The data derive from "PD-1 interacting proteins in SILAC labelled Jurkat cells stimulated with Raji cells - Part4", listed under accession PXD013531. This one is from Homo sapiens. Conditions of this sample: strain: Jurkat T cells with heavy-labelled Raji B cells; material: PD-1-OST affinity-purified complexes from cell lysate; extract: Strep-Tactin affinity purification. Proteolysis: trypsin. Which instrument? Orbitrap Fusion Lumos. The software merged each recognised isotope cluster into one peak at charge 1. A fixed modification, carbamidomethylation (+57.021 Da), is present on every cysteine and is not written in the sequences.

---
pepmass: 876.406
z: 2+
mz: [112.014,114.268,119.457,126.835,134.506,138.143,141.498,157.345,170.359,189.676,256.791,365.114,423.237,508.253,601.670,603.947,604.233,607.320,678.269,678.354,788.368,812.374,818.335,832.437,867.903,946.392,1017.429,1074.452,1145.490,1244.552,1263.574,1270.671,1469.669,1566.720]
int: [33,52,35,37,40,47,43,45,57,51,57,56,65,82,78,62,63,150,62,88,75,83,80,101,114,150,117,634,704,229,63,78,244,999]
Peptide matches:
1) AGGPPQVAGAQAACSEDR(+10): 99%
Modified residues: a heavy SILAC label on R18
Molecular formula: C63[13C]6H112N20[15N]4O27S
Calculated mass: 1750.7932 Da
Cleavages seen: 9 of 17
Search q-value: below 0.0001
Residues whose order the peaks leave open: A1-G2, P5-Q6, A12-R18
Annotated peaks: 508.253 b(6) | 607.320 b(7) | 678.354 b(8) | 812.374 y(16)^2 | 818.335 y(7) | 946.392 y(8) | 1017.429 y(9) | 1074.452 y(10) | 1145.490 y(11) | 1244.552 y(12) | 1469.669 y(14) | 1566.720 y(15)